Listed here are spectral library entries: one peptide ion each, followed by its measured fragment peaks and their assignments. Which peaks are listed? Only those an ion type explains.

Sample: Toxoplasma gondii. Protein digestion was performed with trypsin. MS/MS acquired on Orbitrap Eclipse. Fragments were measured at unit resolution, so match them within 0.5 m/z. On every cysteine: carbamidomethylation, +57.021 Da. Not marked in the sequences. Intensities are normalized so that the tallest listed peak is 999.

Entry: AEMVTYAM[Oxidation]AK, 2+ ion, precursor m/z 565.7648
104.04 / 244 = immonium M
129.12 / 758 = y1-H2O
136.07 / 323 = immonium Y
147.13 / 207 = y1
173.09 / 727 = a2
201.14 / 999 = b2
332.13 / 321 = b3
436.34 / 215 = y4
465.83 / 538 = y8²⁺
556.80 / 350 = prec-H2O²⁺
599.38 / 396 = y5
700.45 / 998 = y6
701.53 / 279 = y6 M+1
799.52 / 305 = y7
930.66 / 583 = y8
931.67 / 216 = y8 M+1
Est. probability: 0.99